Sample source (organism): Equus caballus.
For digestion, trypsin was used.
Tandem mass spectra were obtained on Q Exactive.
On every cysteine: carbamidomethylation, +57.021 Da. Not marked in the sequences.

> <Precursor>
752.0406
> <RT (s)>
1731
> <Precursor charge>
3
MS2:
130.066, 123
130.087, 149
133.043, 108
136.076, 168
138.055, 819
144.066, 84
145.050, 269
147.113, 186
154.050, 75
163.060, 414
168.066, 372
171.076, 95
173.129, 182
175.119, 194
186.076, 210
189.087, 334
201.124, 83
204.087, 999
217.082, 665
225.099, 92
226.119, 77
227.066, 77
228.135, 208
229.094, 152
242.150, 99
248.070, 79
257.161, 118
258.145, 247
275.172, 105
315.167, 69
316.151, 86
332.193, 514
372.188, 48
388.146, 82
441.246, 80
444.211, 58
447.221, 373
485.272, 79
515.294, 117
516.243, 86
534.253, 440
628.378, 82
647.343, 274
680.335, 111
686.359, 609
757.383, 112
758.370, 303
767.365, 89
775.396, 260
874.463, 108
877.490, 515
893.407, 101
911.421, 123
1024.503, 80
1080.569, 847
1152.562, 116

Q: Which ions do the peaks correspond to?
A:
217.082  b2
332.193  y3
534.253  y5
447.221  y4
189.087  a2
758.370  y7-17
647.343  y6
775.396  y7
258.145  y2-17
147.113  y1
130.087  y1-17
911.421  b9
257.161  y2-18
1152.562  b11
757.383  y7-18
680.335  b6
874.463  y8
275.172  y2
893.407  b9-18
767.365  b7
516.243  y5-18
316.151  b3
388.146  int(SN[Deamidated]GQ)
1024.503  b10
315.167  y3-17
444.211  b4

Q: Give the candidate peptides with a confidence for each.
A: SEVQVHSGSLQNNVQLSN[Deamidated]GQK
How sure: very high, 99%
Alternative assignments: none in contention

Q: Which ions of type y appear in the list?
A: y1, y2, y3, y4, y5, y6, y7 and y8.